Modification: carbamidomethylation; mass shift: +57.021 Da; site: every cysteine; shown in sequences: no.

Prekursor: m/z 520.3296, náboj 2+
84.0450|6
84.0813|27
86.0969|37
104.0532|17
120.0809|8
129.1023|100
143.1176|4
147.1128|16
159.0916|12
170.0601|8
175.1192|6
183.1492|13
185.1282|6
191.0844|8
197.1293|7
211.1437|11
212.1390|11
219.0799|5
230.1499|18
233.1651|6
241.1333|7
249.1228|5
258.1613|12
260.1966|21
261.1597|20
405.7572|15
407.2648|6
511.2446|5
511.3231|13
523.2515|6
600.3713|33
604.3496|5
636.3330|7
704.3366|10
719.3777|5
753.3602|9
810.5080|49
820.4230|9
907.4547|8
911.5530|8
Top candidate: KTPLPIGSVK
Certainty: 90%
Theoretical neutral mass: 1038.6437 Da | Error: +0.9 ppm | Intensity explained: 56% | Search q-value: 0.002 | Protein match: Uncharacterized protein (PSYICH_LOCUS4384, A0A9P0CR35) | Position in protein: 338-347 | Taxon: Psylliodes chrysocephalus | Precursor neutral mass: 1038.645 Da | Order not shown by the fragments: P3-L4, P5-V9
Fragment assignments: 147.1128 is y1, 600.3713 is y6, 810.5080 is y8, 405.7572 is y8++, 911.5530 is y9, 230.1499 is b2, 129.1023 is y1-H2O, 212.1390 is b2-H2O, 511.3231 is precursor-H2O++, 84.0813 is imm. K-NH3, 86.0969 is imm. L/I

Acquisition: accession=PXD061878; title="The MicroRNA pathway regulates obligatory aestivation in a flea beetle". The specimen is from Psylliodes chrysocephalus. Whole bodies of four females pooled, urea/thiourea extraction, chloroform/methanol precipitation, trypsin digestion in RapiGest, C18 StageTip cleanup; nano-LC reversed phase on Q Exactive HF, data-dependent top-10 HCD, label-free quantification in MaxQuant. Sample conditions: material: whole body, adult females (pool of 4). Peptides were generated by digestion with trypsin. Fragmentation type: HCD.